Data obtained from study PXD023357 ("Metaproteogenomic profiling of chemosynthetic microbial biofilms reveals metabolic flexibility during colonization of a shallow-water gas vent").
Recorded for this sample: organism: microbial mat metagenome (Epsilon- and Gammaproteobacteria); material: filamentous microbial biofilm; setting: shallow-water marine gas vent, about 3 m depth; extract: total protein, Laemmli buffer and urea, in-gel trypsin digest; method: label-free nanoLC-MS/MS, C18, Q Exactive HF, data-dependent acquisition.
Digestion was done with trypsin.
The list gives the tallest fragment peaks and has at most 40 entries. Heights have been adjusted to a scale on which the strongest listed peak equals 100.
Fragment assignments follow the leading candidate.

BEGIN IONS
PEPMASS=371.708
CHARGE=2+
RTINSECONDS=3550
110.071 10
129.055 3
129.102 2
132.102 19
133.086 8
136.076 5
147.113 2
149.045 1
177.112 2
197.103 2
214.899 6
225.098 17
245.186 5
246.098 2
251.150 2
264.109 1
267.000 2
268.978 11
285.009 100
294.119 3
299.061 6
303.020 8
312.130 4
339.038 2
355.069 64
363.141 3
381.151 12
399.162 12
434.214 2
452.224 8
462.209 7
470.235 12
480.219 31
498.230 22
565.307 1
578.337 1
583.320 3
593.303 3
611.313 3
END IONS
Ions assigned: {"132.102": "y1", "245.186": "y2", "225.098": "b2", "312.130": "b3", "399.162": "b4", "498.230": "b5", "611.313": "b6", "294.119": "b3-H2O", "381.151": "b4-H2O", "480.219": "b5-H2O", "593.303": "b6-H2O", "197.103": "a2", "470.235": "a5", "583.320": "a6", "110.071": "H immonium"}
Best candidate: HSSSVIL [firm, 98%]
Modified residues: none; Share of listed intensity explained: 39%; Cleavages seen: 5 of 6